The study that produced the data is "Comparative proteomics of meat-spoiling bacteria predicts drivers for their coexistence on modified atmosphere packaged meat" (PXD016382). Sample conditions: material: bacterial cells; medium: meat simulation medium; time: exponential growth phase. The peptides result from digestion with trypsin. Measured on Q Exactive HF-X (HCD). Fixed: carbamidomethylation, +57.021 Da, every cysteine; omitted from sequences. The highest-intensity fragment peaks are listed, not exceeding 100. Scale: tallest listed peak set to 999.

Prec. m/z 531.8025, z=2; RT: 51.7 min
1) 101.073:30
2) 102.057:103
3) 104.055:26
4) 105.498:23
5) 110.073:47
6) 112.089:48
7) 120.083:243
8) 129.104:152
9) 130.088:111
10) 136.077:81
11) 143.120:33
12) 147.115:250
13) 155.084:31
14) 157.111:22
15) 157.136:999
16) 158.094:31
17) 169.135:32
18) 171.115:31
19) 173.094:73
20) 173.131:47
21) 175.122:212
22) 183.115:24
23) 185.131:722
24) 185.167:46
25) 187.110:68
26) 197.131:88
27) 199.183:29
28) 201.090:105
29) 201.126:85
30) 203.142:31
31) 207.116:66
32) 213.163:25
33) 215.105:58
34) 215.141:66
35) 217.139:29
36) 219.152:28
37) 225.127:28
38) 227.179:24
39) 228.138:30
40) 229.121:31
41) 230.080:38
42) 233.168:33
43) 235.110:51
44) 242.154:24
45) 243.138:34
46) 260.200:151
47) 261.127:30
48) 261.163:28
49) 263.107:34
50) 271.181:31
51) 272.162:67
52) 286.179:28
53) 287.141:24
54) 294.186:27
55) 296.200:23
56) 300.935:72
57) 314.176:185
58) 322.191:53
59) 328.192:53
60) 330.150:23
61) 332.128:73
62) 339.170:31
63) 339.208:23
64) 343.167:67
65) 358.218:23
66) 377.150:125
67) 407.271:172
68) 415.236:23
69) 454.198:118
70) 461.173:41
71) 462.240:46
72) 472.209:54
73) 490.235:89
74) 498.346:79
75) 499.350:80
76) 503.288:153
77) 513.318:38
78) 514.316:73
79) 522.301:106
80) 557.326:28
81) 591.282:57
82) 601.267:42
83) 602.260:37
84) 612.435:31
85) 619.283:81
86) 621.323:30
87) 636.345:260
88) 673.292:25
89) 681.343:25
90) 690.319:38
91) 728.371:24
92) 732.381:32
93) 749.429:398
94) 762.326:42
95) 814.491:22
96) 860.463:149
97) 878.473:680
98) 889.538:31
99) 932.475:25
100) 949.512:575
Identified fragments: y1 +K (147.115), y2 +I (260.200), y3 +F (407.271), y4 +D (522.301), y5 +N (636.345), y6 +L (749.429), y7 +E (878.473), y8 +A (949.512), b2 +LA (185.131), b3 +E (314.176), y1-H2O (129.104), y1-NH3 (130.088), y7-H2O (860.463), a2 (157.136), a3 (286.179), int. AE-CO (173.094), int. AE (201.090), int. EL-CO (215.141), int. EL-H2O (225.127), int. LN (228.138), int. ND (230.080), int. FI-CO (233.168), int. DF-CO (235.110), int. EL (243.138), int. FI (261.163), int. DF (263.107), int. LND (343.167), int. NDF (377.150), int. ELND (472.209), int. LNDF (490.235), immonium E (102.057), immonium F (120.083)
Sequences that fit: {"LAELNDFIK": "99%"}
Monoisotopic mass: 1061.5757 Da | Mass error: +13.9 ppm | From protein: Metal ABC transporter substrate-binding protein (RAK27_03915, A0AAW9JWB4) | Residues: 240-248